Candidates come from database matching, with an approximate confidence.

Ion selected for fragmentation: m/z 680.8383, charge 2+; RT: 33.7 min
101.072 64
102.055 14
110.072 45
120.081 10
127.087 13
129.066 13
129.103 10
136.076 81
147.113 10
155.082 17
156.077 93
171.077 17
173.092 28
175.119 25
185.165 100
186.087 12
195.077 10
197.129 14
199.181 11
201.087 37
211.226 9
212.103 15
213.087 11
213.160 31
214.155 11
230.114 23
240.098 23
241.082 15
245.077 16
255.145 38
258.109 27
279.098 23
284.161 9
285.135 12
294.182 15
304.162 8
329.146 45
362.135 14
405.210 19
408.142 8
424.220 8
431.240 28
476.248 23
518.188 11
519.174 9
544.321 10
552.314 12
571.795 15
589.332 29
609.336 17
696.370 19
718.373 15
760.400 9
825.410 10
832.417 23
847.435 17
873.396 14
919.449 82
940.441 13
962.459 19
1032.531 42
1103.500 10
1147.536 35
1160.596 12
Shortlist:
1. AEQLSNELATER, secure
Modifications: none
Theoretical neutral mass: 1359.6630 Da
Precursor error: -0.7 ppm
Matched intensity: 33%
Bonds covered: 10 of 11
Observed mass: 1359.662 Da
Ion assignments: imm(Q) (101.072) | imm(E) (102.055) | a2 (173.092) | y1 (175.119) | b2 (201.087) | y2 (304.162) | b3 (329.146) | y3 (405.210) | b4-H2O (424.220) | y4 (476.248) | y10-H2O^2 (571.795) | y5 (589.332) | y6 (718.373) | y7 (832.417) | y8 (919.449) | y9 (1032.531) | y10 (1160.596)

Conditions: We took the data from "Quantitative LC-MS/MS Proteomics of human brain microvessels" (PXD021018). Source species: Homo sapiens. Sample conditions: material: brain microvessels; extract: tryptic peptides (FASP). The digesting enzyme was trypsin. Mass spectrometer Q Exactive HF, fragmentation HCD.